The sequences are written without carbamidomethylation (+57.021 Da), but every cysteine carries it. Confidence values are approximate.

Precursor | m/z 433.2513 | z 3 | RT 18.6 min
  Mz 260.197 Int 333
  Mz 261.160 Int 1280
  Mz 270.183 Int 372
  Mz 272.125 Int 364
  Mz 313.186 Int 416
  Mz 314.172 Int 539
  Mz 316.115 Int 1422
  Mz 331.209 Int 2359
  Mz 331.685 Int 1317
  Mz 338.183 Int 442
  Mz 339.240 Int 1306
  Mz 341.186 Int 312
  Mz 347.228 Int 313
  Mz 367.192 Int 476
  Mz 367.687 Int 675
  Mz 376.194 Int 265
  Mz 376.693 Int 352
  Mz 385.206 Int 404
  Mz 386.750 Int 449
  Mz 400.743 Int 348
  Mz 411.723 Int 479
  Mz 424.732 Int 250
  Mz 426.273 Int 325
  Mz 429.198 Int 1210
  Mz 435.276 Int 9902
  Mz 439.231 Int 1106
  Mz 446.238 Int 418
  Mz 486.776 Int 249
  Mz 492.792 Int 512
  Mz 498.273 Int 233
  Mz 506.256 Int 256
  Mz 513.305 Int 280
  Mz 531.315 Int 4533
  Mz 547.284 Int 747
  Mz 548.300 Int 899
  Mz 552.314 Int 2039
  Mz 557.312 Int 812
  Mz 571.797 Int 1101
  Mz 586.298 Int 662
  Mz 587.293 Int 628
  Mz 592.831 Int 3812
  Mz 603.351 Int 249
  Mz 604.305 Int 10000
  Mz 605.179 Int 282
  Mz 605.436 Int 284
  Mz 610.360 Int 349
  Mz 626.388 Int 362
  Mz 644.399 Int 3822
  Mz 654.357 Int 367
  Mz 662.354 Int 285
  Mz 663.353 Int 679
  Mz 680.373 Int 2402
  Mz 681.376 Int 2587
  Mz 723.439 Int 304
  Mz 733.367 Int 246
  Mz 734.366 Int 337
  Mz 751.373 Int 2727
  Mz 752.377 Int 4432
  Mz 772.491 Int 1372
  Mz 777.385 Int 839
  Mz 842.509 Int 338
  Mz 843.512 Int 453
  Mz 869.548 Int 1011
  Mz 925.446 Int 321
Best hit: LAEDPKLPSSLK (prob. 99%)
Chemical formula: C58H100N14O19
Calculated mass: 1296.7289 Da
Mass error: +2.4 ppm
Intensity explained: 43%
Backbone bonds with an ion: 9 of 11
Protein match: TPR domain protein (MXAN_1948, Q1DAY7)
Protein positions: 889-900
Measured neutral mass: 1296.732 Da
Order not fixed by the main ion series: P8-S9, L11-K12
Fragment ions:
  Mz 260.197 Int 333 y2
  Mz 261.160 Int 1280 unassigned
  Mz 270.183 Int 372 unassigned
  Mz 272.125 Int 364 PSS internal
  Mz 313.186 Int 416 unassigned
  Mz 314.172 Int 539 b3
  Mz 316.115 Int 1422 AED internal
  Mz 331.209 Int 2359 unassigned
  Mz 331.685 Int 1317 unassigned
  Mz 338.183 Int 442 unassigned
  Mz 339.240 Int 1306 PKL internal
  Mz 341.186 Int 312 unassigned
  Mz 347.228 Int 313 y3
  Mz 367.192 Int 476 unassigned
  Mz 367.687 Int 675 unassigned
  Mz 376.194 Int 265 unassigned
  Mz 376.693 Int 352 unassigned
  Mz 385.206 Int 404 LPSS internal
  Mz 386.750 Int 449 y7++
  Mz 400.743 Int 348 unassigned
  Mz 411.723 Int 479 unassigned
  Mz 424.732 Int 250 unassigned
  Mz 426.273 Int 325 y8-H2O++
  Mz 429.198 Int 1210 b4
  Mz 435.276 Int 9902 y8++
  Mz 439.231 Int 1106 unassigned
  Mz 446.238 Int 418 unassigned
  Mz 486.776 Int 249 unassigned
  Mz 492.792 Int 512 y9++
  Mz 498.273 Int 233 unassigned
  Mz 506.256 Int 256 unassigned
  Mz 513.305 Int 280 y5-H2O
  Mz 531.315 Int 4533 y5
  Mz 547.284 Int 747 unassigned
  Mz 548.300 Int 899 unassigned
  Mz 552.314 Int 2039 unassigned
  Mz 557.312 Int 812 y10++
  Mz 571.797 Int 1101 unassigned
  Mz 586.298 Int 662 unassigned
  Mz 587.293 Int 628 unassigned
  Mz 592.831 Int 3812 y11++
  Mz 603.351 Int 249 unassigned
  Mz 604.305 Int 10000 unassigned
  Mz 605.179 Int 282 unassigned
  Mz 605.436 Int 284 unassigned
  Mz 610.360 Int 349 PKLPSS internal
  Mz 626.388 Int 362 y6-H2O
  Mz 644.399 Int 3822 y6
  Mz 654.357 Int 367 unassigned
  Mz 662.354 Int 285 unassigned
  Mz 663.353 Int 679 unassigned
  Mz 680.373 Int 2402 unassigned
  Mz 681.376 Int 2587 unassigned
  Mz 723.439 Int 304 unassigned
  Mz 733.367 Int 246 unassigned
  Mz 734.366 Int 337 unassigned
  Mz 751.373 Int 2727 unassigned
  Mz 752.377 Int 4432 unassigned
  Mz 772.491 Int 1372 y7
  Mz 777.385 Int 839 unassigned
  Mz 842.509 Int 338 unassigned
  Mz 843.512 Int 453 unassigned
  Mz 869.548 Int 1011 y8
  Mz 925.446 Int 321 unassigned
Another precursor seems to contribute: LFGTDGVR [z=2] - b2 261.160, y3 331.209, y4 446.238, y5 547.284, y6 604.305, y7 751.373

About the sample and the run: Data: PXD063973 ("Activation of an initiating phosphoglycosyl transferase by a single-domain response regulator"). Derived from Myxococcus xanthus DK 1622. Conditions of this sample: strain: DK1622 background; material: cells. Enzyme: trypsin. Instrument: Orbitrap Exploris 480; fragmentation: HCD.